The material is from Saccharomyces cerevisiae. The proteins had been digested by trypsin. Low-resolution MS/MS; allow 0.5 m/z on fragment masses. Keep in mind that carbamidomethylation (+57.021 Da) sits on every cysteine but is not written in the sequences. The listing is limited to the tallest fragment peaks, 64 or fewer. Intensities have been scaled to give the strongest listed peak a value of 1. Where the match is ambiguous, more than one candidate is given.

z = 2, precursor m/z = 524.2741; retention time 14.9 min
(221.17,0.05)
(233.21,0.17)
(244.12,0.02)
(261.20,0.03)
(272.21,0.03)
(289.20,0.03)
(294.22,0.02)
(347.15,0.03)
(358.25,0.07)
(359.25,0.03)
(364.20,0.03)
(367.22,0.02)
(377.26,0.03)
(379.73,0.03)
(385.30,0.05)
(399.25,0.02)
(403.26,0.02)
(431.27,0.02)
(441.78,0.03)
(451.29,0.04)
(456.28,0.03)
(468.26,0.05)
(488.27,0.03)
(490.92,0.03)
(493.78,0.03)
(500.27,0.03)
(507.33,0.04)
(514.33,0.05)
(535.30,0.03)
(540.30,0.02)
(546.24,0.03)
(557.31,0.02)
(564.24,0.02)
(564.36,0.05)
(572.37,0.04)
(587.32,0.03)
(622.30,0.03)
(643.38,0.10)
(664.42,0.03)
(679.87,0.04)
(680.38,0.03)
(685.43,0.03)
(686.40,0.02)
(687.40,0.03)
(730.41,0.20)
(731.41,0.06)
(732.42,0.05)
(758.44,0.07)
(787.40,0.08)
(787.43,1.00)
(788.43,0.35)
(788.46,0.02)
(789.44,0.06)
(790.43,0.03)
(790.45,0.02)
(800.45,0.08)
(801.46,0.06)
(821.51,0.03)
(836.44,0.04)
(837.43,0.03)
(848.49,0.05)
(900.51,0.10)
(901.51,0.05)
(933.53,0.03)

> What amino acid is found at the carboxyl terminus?
Residue: arginine (R).

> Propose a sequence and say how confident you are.
FLGSEELPR
How sure: firm

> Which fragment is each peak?
272.21 -> y2+ | 385.30 -> y3+ | 514.33 -> y4+ | 643.38 -> y5+ | 730.41 -> y6+ | 787.43 -> y7+ | 900.51 -> y8+ | 261.20 -> b2+ | 758.44 -> b7-H2O+ | 233.21 -> a2+ | 377.26 -> a4+ | 731.41 -> y6+ isotope | 788.43 -> y7+ isotope | 901.51 -> y8+ isotope